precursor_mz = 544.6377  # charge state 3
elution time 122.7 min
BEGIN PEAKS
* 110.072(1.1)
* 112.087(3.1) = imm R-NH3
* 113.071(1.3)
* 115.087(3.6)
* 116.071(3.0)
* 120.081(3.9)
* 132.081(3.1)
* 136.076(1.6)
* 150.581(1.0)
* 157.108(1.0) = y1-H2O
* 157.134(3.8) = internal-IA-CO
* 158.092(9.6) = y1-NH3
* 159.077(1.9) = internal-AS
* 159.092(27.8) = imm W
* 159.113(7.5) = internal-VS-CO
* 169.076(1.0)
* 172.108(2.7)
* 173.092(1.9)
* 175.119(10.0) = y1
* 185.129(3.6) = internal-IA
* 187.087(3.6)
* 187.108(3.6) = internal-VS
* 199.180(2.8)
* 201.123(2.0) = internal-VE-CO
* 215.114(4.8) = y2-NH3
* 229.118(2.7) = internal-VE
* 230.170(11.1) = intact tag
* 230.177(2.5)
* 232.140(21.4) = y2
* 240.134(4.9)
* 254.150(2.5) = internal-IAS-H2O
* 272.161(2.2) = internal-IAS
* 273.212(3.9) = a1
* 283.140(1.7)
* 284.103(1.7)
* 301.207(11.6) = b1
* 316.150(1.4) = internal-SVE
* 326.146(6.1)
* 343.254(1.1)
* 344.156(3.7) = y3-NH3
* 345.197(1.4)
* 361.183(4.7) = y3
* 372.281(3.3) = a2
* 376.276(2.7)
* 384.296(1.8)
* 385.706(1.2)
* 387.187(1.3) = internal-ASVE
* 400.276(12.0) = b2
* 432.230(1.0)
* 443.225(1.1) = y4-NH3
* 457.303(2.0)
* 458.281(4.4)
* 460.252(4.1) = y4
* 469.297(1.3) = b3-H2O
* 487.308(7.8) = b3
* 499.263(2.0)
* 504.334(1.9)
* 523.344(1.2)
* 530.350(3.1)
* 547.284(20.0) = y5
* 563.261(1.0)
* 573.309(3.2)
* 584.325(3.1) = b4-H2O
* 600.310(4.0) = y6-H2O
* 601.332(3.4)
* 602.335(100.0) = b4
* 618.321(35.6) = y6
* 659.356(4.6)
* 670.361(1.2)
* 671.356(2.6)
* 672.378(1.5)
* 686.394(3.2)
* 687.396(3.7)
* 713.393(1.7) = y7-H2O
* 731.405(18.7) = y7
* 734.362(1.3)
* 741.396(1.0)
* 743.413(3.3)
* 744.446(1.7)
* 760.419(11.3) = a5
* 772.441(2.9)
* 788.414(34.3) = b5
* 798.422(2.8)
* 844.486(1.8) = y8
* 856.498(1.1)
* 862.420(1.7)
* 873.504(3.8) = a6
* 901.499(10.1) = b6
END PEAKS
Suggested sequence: [TMT6plex]-AVSDWLIASVEGR
Match confidence: firm, 99%
Formula: C70[13C]4H119N18[15N]O22
Intensity explained: 79%
Bond coverage: 12 of 12
Taxon: Homo sapiens
Stretches of unproven order: none

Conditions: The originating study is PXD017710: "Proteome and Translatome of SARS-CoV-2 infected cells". Organism of origin: Homo sapiens. Sample conditions: run type: fraction series; material: cells; fraction: 5. The proteins were cleaved with trypsin. Instrument: Q Exactive HF (fragmentation by HCD).